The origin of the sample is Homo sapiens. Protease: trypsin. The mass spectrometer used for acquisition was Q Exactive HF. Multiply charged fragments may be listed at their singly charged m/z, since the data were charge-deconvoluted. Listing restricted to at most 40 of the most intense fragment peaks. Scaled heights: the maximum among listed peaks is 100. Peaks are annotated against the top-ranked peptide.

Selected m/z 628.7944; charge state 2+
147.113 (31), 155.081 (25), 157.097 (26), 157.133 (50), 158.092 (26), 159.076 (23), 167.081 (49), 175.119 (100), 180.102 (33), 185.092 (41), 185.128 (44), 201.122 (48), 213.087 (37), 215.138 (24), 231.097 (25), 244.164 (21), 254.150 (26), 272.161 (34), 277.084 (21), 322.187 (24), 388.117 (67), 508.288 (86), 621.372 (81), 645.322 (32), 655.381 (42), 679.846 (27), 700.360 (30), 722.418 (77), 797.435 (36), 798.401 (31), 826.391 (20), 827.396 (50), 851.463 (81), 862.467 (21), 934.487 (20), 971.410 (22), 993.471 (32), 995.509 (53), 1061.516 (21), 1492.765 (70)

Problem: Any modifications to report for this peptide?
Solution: Yes, report oxidation on M3.

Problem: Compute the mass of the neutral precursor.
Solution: 1255.574 Da, which is the difference m/z − 1.00728 multiplied by 2.

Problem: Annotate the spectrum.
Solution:
y1: 175.119
y4: 508.288
y7: 851.463
y5: 621.372
y6: 722.418
b3-H2O: 388.117
y1-NH3: 158.092
a2: 231.097
y2: 322.187

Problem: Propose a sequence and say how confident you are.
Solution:
1) EEM[Oxidation]ETLSVFR (99%)

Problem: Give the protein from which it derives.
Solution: RNA-binding region-containing protein 3 (RNPC3, Q96LT9), residues 402 to 411.

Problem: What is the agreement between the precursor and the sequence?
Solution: The m/z should be 628.7950 in theory, so the error is -1.0 ppm.